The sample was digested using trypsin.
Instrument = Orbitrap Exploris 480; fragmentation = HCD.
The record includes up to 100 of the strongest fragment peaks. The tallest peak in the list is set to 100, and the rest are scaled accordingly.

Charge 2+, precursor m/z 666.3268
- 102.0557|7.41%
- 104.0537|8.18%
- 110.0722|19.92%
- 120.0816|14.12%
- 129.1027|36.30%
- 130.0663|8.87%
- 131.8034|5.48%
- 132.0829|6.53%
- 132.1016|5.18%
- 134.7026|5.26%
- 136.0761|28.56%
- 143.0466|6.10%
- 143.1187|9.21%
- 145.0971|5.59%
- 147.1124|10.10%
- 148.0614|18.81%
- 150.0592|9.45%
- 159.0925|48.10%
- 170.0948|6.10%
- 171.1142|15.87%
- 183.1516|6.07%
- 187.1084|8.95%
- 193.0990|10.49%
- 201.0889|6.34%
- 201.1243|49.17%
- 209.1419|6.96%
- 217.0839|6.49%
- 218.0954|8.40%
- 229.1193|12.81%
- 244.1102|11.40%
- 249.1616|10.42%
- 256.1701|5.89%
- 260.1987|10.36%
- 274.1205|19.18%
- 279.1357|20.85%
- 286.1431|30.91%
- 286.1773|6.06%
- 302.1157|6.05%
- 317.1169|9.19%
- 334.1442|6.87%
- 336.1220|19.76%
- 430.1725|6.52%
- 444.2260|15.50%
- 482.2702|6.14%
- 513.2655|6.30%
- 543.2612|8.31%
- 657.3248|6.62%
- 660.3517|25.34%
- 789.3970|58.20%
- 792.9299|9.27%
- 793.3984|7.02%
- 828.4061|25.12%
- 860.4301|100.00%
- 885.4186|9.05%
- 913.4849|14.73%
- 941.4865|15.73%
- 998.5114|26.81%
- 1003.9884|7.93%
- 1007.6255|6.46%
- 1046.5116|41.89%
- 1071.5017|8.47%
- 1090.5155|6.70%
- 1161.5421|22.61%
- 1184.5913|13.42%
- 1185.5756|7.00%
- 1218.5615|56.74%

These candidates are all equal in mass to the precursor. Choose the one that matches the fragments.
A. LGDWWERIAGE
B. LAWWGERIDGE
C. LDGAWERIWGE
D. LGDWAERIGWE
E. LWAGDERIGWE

The answer is LGDWAERIGWE, option D. The b and y ion matches total 8 for A, 3 for B, 11 for C, 15 for D and 10 for E.

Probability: 0.99
Identified fragments:
* 102.0557 = E immonium
* 143.1187 = a2
* 148.0614 = y1
* 159.0925 = W immonium
* 171.1142 = b2
* 201.0889 = internal-AE
* 244.1102 = internal-GW
* 274.1205 = internal-DW-CO
* 286.1431 = b3
* 302.1157 = internal-DW
* 334.1442 = y2
* 430.1725 = internal-GDWA
* 543.2612 = b5
* 657.3248 = p-H2O^2
* 660.3517 = y5
* 789.3970 = y6
* 828.4061 = b7
* 860.4301 = y7
* 941.4865 = b8
* 998.5114 = b9
* 1046.5116 = y8
* 1161.5421 = y9
* 1184.5913 = b10
* 1218.5615 = y10